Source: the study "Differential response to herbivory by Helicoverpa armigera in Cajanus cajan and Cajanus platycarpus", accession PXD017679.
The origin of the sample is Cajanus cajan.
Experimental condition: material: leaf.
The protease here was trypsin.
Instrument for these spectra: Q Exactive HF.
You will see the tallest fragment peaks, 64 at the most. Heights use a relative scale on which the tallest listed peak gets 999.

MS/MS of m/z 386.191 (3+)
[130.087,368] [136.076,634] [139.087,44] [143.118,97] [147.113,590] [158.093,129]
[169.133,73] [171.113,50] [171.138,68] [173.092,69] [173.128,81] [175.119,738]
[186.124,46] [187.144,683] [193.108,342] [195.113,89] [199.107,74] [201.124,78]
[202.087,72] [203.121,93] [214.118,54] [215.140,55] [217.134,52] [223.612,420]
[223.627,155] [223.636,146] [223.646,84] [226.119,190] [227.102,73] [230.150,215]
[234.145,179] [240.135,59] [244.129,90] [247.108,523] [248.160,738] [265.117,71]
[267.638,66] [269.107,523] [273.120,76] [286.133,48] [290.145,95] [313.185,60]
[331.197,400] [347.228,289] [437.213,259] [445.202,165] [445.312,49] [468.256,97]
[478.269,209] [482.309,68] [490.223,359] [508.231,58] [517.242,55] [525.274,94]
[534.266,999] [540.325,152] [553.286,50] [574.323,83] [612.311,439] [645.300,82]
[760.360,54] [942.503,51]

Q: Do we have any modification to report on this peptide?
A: Modifications to report: none.

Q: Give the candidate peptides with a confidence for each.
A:
  HMKPEPFDR, probability 0.99

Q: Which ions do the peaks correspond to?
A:
158.093 → y1-NH3
175.119 → y1
199.107 → b3++
267.638 → y4++
269.107 → b2
273.120 → y2-NH3
290.145 → y2
437.213 → y3
517.242 → y4-NH3
534.266 → y4
645.300 → y5-H2O
760.360 → y6

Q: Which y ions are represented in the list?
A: y1, y2, y3, y4 and y6.